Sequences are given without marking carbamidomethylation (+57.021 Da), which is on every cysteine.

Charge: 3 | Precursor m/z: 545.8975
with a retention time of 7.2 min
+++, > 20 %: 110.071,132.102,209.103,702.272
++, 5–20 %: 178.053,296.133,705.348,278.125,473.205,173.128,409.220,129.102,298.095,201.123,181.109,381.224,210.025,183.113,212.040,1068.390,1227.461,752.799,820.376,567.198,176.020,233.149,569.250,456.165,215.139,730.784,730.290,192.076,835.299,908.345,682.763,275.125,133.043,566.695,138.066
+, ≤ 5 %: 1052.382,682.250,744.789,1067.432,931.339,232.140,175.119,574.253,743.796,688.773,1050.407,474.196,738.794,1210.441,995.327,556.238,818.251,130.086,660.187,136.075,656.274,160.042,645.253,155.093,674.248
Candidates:
#1 LSAHCSCDSRDNTL	0.99
PTMs: only the fixed ones
Elemental formula: C62H102N22O26S2
Intensity explained: 70%
Cleavages seen: 10 of 13
From protein: Transforming growth factor beta-1 proprotein (TGFB1, P01137)
Protein positions: 219-232
Species: Homo sapiens
Neutral mass: 1634.671 Da
Peak assignments:
110.071	imm. H
132.102	y1
133.043	imm. C(cam)
173.128	a2
181.109	int. AH-CO
183.113	b2-H2O
201.123	b2
209.103	int. AH
215.139	y2-H2O
233.149	y2
278.125	int. SAH-H2O
296.133	int. SAH
298.095	int. HC
381.224	a4
409.220	b4
456.165	int. SAHC
473.205	int. SRDN
474.196	int. DSRD
569.250	b5
645.253	b11²⁺
656.274	b6
674.248	y11-NH3²⁺
682.763	y11²⁺
702.272	b12²⁺
705.348	y6
743.796	b13-H2O²⁺
752.799	b13²⁺
820.376	y7
931.339	b8
1050.407	y9-NH3
1067.432	y9
1210.441	y10-NH3
1227.461	y10

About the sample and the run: Source species: Homo sapiens. Sample details: material: recombinant latency-associated peptide of TGF-beta1. Fragmentation = HCD.